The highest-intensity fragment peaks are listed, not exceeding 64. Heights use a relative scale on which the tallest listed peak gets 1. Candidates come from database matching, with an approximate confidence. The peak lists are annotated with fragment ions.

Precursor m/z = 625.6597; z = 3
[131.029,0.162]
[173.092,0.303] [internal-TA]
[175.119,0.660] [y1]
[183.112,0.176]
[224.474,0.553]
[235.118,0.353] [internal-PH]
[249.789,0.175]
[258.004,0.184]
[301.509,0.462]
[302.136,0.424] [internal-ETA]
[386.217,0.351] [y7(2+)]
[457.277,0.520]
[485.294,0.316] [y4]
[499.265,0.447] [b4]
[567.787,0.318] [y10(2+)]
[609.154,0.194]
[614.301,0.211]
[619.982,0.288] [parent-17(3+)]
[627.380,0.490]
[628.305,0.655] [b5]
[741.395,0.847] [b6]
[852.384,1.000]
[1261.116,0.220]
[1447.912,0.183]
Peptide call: NRLDEIPHETANPGRR
How sure: high
Also possible: none
Mods: none
Protein: Insulinase family protein (OGH68_27900, A0ABY6IIH3)
Residues: 140-155
Organism: Streptomyces peucetius

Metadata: The sample analysed here came from Streptomyces peucetius subsp. caesius. Proteolytic enzyme: trypsin. Peptides were fragmented with HCD and the spectra were recorded on Q Exactive HF.